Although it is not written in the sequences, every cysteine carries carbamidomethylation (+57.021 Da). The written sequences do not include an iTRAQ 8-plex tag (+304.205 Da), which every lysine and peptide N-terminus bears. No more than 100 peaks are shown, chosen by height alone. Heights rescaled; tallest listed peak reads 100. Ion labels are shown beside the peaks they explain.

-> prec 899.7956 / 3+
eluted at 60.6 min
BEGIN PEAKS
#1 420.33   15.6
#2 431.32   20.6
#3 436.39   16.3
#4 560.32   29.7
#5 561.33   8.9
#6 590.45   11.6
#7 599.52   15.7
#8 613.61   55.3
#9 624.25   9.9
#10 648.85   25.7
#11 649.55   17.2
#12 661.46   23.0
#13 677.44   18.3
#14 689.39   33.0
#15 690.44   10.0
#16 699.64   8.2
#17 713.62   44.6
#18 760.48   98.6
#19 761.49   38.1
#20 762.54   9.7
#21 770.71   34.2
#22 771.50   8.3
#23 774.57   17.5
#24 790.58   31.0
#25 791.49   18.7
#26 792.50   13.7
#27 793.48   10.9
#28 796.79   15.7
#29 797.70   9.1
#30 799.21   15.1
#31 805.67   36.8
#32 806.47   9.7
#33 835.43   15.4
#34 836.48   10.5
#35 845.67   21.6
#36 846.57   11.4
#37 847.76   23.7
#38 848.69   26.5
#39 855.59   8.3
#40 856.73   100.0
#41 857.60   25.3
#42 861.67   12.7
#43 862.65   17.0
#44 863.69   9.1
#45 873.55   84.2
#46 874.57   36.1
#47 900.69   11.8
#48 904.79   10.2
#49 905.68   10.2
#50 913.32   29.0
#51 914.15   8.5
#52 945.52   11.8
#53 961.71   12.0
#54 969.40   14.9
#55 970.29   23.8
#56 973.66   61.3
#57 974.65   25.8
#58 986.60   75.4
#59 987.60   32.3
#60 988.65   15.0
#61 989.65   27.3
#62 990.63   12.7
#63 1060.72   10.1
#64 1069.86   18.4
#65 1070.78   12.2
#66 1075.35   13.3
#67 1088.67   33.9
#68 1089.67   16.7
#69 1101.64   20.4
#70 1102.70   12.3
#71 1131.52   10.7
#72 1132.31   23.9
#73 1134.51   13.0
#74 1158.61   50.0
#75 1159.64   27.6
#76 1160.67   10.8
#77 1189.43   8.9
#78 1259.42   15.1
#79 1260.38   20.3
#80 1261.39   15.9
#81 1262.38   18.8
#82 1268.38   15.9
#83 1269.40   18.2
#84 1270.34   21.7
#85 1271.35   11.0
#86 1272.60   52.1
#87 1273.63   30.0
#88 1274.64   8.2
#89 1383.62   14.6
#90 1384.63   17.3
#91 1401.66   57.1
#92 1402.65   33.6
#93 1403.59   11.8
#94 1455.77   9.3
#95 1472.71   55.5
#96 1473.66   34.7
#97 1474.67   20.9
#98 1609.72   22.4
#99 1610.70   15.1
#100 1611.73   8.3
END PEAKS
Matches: no reliable match
Neutral mass: 2696.365 Da

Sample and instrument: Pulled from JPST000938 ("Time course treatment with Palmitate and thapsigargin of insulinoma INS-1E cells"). The analysed material came from Rattus rattus. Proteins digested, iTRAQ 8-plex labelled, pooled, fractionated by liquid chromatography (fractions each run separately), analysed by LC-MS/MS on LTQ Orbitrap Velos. Conditions of this sample: material: INS-1E insulinoma cells; strain: INS-1E. Proteins were cut into peptides with trypsin. Peptides were fragmented with CID and the spectra were recorded on LTQ Orbitrap Velos. MS2 resolution: low (0.5 m/z tolerance).